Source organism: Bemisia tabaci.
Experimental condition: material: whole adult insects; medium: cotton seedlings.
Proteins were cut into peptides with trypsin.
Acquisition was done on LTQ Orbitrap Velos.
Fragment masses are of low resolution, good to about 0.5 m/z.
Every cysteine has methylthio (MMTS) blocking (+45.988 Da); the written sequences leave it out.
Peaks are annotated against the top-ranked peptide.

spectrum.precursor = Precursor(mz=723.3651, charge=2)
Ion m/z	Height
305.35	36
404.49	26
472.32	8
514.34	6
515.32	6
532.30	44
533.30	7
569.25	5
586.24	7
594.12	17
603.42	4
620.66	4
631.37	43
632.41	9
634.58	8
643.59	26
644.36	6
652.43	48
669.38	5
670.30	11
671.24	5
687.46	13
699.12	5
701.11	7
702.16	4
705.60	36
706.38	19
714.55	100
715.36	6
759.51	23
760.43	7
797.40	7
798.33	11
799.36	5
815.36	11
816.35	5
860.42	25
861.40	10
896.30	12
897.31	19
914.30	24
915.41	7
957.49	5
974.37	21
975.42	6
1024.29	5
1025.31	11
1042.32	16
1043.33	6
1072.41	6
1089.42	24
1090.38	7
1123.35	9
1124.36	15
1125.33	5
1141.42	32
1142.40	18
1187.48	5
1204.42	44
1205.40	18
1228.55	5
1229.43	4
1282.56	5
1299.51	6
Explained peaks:
305.35,y3
404.49,y4
472.32,b5
514.34,y5-H2O
515.32,y5-NH3
532.30,y5
533.30,y5+i
569.25,b6-NH3
586.24,b6
631.37,y6
632.41,y6+i
652.43,y12^2
669.38,b7-H2O
670.30,b7-NH3
671.24,b7-NH3+i
687.46,b7
714.55,p-H2O^2
759.51,y7
760.43,y7+i
797.40,b8-H2O
798.33,b8-NH3
799.36,b8-NH3+i
815.36,b8
816.35,b8+i
860.42,y8
861.40,y8+i
896.30,b9-H2O
897.31,b9-NH3
914.30,b9
915.41,b9+i
957.49,y9-NH3
974.37,y9
975.42,y9+i
1024.29,b10-H2O
1025.31,b10-NH3
1042.32,b10
1043.33,b10+i
1072.41,y10-NH3
1089.42,y10
1090.38,y10+i
1124.36,b11-NH3
1125.33,b11-NH3+i
1141.42,b11
1142.40,b11+i
1187.48,y11-NH3
1204.42,y11
1205.40,y11+i
1228.55,b12
1229.43,b12+i
1282.56,b13-NH3
1299.51,b13
Ranking:
  AAVDDNTQVQVSAK - almost certain, 99%
Mods: none
Theoretical neutral mass: 1444.7158 Da
Intensity explained: 84%
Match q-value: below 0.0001
Organism: Bemisia tabaci
Precursor neutral mass: 1444.716 Da